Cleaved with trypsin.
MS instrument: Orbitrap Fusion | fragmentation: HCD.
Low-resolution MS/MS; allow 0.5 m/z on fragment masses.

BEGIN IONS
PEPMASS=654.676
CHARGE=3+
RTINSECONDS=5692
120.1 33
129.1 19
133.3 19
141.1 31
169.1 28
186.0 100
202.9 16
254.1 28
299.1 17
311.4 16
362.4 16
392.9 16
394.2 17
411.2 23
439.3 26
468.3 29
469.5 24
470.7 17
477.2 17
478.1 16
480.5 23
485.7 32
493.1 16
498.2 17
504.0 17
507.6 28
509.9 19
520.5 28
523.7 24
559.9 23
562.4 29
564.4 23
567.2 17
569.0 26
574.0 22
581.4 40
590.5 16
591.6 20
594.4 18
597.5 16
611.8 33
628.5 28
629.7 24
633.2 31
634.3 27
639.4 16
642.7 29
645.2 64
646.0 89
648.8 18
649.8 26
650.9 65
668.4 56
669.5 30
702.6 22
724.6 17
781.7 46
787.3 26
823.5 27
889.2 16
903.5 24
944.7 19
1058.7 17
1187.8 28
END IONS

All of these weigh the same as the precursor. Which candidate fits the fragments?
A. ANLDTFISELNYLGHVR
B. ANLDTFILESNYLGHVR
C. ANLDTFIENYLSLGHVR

C, sequence ANLDTFIENYLSLGHVR.

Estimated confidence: almost certain
Peak labels: 186.0 is b2 | 650.9 is y11^2 | 668.4 is y6 | 781.7 is y7 | 581.4 is y5 | 120.1 is immonium F | 669.5 is y6+i | 468.3 is y4 | 1187.8 is y10 | 169.1 is b2-NH3 | 411.2 is y3 | 564.4 is y5-NH3 | 591.6 is b10^2 | 509.9 is b9^2 | 944.7 is y8 | 648.8 is precursor-H2O^3 | 594.4 is y10^2 | 299.1 is b3 | 498.2 is b5-NH3 | 1058.7 is y9 | 394.2 is y3-NH3 | 724.6 is y12^2 | 889.2 is y15^2